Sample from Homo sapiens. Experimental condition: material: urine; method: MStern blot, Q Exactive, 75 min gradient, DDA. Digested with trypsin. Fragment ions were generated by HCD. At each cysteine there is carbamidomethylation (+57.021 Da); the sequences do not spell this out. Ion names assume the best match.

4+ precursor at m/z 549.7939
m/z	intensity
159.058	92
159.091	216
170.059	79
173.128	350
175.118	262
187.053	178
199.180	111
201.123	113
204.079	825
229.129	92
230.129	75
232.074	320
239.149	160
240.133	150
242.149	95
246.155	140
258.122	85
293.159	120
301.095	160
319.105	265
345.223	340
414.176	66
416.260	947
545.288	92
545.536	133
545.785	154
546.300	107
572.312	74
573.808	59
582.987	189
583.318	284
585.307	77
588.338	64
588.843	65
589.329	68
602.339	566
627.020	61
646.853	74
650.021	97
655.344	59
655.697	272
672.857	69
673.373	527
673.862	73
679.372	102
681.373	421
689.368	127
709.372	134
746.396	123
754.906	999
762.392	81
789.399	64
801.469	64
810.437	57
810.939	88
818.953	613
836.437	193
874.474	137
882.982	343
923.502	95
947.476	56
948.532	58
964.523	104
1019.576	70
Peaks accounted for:
y1	175.118
y2	246.155
y3	345.223
y4	416.260
y5	602.339
y6	673.373
y7	801.469
y8	948.532
y9	1019.576
y10 2+	588.338
y12 2+	681.373
y13 2+	754.906
y14 2+	818.953
y14 3+	546.300
y15 2+	882.982
y17 3+	655.697
y18 3+	679.372
b2	232.074
b3	319.105
b13 2+	762.392
y2-NH3	229.129
y5-NH3	585.307
y5-NH3 2+	293.159
y12-NH3 2+	672.857
y13-NH3 2+	746.396
y14-NH3 2+	810.437
y15-NH3 2+	874.474
b3-H2O	301.095
b4-H2O	414.176
b14-NH3 2+	789.399
a2	204.079
parent-H2O 4+	545.288
parent-NH3 4+	545.536
internal SL-CO	173.128
internal SL	201.123
internal AW-CO	230.129
internal LQ	242.149
internal AW	258.122
W immonium	159.091
parent-NH3 4+ isotope	545.785
y10 2+ isotope	588.843
y14-NH3 2+ isotope	810.939
Peptide matches:
1) CASLQKFGERAFKAWAVAR [high]
Molecular formula: C99H154N30O25S; Calculated monoisotopic mass: 2195.1422 Da; Precursor error: +1.9 ppm; Share of listed intensity explained: 80%; Protein match: Albumin (ALB, P02768); Taxon: Homo sapiens; Observed mass: 2195.146 Da